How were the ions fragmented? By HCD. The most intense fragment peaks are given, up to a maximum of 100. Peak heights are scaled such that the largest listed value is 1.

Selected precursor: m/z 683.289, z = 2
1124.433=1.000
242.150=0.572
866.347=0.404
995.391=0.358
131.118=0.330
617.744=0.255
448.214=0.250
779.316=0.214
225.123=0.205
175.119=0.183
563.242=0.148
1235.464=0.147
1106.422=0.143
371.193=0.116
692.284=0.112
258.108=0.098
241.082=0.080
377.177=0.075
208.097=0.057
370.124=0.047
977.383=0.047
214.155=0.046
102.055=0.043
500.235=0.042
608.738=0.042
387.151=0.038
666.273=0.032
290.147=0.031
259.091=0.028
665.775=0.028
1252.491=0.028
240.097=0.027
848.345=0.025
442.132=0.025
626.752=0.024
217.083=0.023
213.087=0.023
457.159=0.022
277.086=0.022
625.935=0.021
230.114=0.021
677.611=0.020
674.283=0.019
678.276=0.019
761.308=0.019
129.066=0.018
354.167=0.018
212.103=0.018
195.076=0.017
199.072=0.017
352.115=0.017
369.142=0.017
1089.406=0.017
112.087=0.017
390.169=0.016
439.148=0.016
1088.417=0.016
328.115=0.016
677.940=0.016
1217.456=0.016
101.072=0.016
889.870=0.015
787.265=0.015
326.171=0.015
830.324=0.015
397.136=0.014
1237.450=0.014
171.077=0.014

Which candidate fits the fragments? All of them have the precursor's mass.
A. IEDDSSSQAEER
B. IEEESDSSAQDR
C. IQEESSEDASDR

Candidate C: IQEESSEDASDR. Ion matches (b and y): 3 for A, 4 for B and 15 for C.

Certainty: 0.99
Marked peaks:
ion	m/z
Q immonium	101.072
E immonium	102.055
R-NH3 immonium	112.087
y1	175.119
ES-H2O internal	199.072
a2	214.155
ES internal	217.083
b2-NH3	225.123
QE-CO internal	230.114
QE-H2O internal	240.097
EE-H2O internal	241.082
b2	242.150
QE internal	258.108
EE internal	259.091
y2	290.147
b3-NH3	354.167
QEE-H2O internal	369.142
b3	371.193
y3	377.177
QEE internal	387.151
y4	448.214
b4	500.235
y5	563.242
y11-H2O++	617.744
y11++	626.752
prec-H2O++	674.283
y6	692.284
y7-H2O	761.308
y7	779.316
y8-H2O	848.345
y8	866.347
y9-H2O	977.383
y9	995.391
y10-H2O	1106.422
y10	1124.433
y11-NH3	1235.464
y11	1252.491